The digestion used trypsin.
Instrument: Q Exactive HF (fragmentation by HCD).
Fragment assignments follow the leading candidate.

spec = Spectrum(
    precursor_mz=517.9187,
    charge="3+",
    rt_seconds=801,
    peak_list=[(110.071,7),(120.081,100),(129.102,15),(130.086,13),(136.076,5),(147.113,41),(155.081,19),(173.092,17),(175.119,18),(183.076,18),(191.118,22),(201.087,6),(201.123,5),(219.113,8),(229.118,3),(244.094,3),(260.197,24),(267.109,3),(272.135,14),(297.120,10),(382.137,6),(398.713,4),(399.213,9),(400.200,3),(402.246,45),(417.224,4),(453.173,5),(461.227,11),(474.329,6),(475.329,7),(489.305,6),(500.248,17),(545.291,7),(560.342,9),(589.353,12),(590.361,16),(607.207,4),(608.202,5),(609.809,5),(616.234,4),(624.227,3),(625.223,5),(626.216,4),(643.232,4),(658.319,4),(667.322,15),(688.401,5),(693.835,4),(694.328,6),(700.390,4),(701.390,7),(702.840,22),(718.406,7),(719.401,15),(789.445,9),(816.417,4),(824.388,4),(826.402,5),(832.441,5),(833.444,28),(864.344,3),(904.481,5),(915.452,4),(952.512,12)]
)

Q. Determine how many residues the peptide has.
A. Peptide length = 14 residues.

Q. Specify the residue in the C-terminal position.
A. K = lysine.

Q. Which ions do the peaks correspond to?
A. 147.113 (y1 +K), 260.197 (y2 +I), 489.305 (y5 +GAT), 560.342 (y6 +A), 688.401 (y7 +Q), 789.445 (y8 +T), 952.512 (y9 +Y), 545.291 (y10 2+ +H), 609.809 (y11 2+ +E), 667.322 (y12 2+ +D), 702.840 (y13 2+ +A), 219.113 (b2 +FA), 864.344 (b7), 129.102 (y1-H2O), 130.086 (y1-NH3), 658.319 (y12-H2O 2+), 693.835 (y13-H2O 2+), 191.118 (a2), 155.081 (internal-AT-H2O), 173.092 (internal-AT), 267.109 (internal-EH), 382.137 (internal-DEH), 453.173 (internal-ADEH), 110.071 (immonium H), 120.081 (immonium F), 136.076 (immonium Y)

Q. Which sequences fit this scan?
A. FADEHYTQAGATIK (99%)